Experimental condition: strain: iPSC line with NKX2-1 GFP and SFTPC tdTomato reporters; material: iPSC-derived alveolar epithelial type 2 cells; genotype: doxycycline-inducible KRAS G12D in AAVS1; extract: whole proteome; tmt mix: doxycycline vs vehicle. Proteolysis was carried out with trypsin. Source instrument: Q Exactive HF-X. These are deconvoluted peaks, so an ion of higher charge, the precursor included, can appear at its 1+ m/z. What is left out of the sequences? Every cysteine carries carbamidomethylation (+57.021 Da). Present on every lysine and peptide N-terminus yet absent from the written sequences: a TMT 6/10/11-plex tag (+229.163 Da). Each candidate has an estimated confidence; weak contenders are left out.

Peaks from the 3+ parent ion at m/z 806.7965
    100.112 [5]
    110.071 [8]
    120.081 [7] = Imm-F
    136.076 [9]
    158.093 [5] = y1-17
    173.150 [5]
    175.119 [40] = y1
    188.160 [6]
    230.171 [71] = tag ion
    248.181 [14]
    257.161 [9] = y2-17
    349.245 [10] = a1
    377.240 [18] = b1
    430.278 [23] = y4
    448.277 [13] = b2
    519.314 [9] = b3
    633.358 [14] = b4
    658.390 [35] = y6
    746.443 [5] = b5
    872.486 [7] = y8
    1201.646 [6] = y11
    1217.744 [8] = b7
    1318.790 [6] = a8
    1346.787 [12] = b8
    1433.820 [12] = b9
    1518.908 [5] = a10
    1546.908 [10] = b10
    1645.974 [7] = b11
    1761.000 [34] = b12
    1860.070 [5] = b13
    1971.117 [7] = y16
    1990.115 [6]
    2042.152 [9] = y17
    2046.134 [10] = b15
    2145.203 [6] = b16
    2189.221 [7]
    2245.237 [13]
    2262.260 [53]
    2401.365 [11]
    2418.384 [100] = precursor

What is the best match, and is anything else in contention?
#1 FAANINKESIVDVEGVVR - secure

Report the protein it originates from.
Aspartate--tRNA ligase, cytoplasmic (DARS1, P14868), residues 104 to 121.

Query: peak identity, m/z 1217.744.
The peak at m/z 1217.744 comes from b7, that is, the first 7 residues (FAANINK), charge 1+.

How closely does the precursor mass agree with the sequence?
Using the theoretical m/z of 806.7967, one obtains an error of -0.3 ppm.

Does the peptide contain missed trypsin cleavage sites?
1; cleavage was missed after K7.